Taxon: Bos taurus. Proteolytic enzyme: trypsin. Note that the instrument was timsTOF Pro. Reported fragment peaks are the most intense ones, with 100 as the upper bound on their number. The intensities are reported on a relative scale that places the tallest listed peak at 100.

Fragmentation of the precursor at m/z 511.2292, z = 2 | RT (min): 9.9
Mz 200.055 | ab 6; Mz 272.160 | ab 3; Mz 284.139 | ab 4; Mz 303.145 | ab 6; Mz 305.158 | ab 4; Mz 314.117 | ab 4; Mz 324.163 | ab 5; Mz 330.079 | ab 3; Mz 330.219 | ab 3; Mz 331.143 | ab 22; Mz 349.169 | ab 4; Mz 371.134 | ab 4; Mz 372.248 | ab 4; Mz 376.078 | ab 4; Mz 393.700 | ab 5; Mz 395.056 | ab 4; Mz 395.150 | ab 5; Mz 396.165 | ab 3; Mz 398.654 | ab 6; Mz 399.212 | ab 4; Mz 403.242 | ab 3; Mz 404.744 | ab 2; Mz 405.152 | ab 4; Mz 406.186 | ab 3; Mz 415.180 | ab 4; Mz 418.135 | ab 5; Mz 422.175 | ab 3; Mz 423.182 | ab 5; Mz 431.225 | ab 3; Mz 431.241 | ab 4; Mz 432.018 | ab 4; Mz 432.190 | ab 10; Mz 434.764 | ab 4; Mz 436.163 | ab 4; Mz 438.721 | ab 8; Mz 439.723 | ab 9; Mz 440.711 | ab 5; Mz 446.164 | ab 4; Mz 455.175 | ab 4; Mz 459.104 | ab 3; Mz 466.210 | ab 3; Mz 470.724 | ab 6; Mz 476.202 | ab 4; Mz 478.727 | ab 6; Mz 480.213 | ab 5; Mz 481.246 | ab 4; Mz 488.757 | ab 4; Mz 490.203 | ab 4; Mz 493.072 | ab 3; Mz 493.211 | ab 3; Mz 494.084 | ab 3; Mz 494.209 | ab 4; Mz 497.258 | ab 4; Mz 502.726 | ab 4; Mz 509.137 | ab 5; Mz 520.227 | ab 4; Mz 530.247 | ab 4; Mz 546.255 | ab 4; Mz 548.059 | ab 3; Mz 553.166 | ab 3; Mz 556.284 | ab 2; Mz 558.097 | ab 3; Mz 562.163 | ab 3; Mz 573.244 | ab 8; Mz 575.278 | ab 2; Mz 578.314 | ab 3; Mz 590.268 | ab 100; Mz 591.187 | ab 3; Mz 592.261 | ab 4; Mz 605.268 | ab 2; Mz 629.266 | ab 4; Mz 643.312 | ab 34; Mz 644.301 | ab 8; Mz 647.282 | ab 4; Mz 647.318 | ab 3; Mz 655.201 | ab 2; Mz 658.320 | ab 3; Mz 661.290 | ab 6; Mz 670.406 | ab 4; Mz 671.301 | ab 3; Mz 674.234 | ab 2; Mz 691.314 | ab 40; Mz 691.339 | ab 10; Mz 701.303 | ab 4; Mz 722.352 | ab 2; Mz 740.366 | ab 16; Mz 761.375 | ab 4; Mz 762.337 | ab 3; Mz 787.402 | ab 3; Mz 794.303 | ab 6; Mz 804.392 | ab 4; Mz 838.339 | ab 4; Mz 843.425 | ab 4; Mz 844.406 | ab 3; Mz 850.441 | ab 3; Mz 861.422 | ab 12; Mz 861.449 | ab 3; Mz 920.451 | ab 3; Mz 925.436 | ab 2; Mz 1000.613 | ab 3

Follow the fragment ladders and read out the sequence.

The precursor m/z of 511.2292 at charge 2+ translates to a neutral mass of 1020.444 Da.

For the y series, read from the C-terminus and start from water plus a proton (19.018):
y? 422.175: +403.157 = unidentified residues
y? 493.211: +71.036 = A
y? 590.268: +97.057 = P
y? 691.314: +101.046 = T
y? 804.392: +113.078 = L/I
y? 861.422: +57.030 = G
From the last y ion to the intact peptide (MH+): 160.03 = C(+57.02)

b ions in order from the N-terminus, measured from a proton (1.007):
b? 331.143: +330.136 = unidentified residues
b? 432.190: +101.047 = T

That gives C[+57.0215]GLTPA[403.157]; these steps do not settle the rest. L is written for L/I.

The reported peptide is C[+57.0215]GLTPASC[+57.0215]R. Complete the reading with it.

SC[+57.0215]R weighs 403.164, for the gap of 403.157.
The whole peptide comes to 1020.448 Da, against 1020.444 measured.

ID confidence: 0.99
Matched peaks:
* 272.160 = internal-GLT
* 303.145 = a3
* 331.143 = b3
* 393.700 = y7-H2O^2
* 405.152 = y3-NH3
* 422.175 = y3
* 432.190 = b4
* 493.211 = y4
* 502.726 = prec-NH3^2
* 573.244 = y5-NH3
* 590.268 = y5
* 691.314 = y6
* 804.392 = y7
* 843.425 = y8-H2O
* 844.406 = y8-NH3
* 861.422 = y8